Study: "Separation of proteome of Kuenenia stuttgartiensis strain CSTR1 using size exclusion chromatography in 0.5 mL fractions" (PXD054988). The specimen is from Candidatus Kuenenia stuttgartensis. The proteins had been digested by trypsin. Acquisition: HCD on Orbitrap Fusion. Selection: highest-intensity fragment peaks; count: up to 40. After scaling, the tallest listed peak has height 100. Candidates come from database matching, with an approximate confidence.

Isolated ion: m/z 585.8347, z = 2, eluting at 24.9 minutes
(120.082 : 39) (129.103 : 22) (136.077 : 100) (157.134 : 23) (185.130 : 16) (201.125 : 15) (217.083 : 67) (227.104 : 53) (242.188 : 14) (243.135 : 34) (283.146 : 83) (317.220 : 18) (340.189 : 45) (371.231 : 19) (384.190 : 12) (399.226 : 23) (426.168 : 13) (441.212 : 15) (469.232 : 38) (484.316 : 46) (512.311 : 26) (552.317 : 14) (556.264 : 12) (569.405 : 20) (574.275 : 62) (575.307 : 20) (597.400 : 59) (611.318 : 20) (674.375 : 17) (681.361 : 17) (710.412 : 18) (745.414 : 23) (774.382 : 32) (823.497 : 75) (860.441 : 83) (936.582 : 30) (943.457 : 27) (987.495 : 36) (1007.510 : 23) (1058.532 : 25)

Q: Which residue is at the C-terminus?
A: That is serine (S).

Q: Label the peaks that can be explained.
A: 574.275 -> y5 | 242.188 -> b2 | 371.231 -> b3 | 484.316 -> b4 | 597.400 -> b5 | 823.497 -> b7 | 936.582 -> b8 | 217.083 -> y2-H2O | 556.264 -> y5-H2O | 569.405 -> a5 | 340.189 -> IPE internal | 469.232 -> PEIE internal

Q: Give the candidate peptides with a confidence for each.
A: {"LKEIIPEIES": 0.99}

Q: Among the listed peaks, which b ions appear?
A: b2, b3, b4, b5, b7 and b8.

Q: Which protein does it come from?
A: NIF system FeS cluster assembly NifU C-terminal domain-containing protein (KsCSTR_27240, Q1Q0K4, Kuenenia stuttgartiensis), residues 59 to 68.

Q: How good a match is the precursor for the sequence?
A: Against the calculated m/z of 585.8345, the error is +0.4 ppm.